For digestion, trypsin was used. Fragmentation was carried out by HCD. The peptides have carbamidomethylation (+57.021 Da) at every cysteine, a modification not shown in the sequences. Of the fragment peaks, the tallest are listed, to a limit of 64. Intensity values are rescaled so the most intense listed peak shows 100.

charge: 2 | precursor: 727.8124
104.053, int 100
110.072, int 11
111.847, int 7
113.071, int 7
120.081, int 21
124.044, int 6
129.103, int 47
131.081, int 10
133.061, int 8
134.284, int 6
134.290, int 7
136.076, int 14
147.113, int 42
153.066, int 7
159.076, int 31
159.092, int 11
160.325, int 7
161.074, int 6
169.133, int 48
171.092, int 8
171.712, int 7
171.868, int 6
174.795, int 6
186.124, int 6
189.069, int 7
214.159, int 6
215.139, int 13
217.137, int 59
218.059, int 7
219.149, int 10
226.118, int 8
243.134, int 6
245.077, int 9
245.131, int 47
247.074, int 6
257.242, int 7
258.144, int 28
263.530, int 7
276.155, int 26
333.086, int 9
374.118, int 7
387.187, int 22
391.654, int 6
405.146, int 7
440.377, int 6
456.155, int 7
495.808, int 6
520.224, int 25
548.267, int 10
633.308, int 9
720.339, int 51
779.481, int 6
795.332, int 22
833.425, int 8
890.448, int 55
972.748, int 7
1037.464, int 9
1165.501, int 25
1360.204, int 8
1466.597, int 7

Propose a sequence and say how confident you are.
TGMDCGLSLDEEK [99%]

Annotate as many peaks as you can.
147.113  y1
276.155  y2
520.224  y4
633.308  y5
720.339  y6
833.425  y7
890.448  y8
1165.501  y10
159.076  b2
405.146  b4
129.103  y1-H2O
258.144  y2-H2O
387.187  y3-H2O
131.081  a2
161.074  int GM-CO
189.069  int GM
218.059  int CG
245.077  int DE
247.074  int MD
333.086  int DCG
374.118  int DEE
104.053  imm. M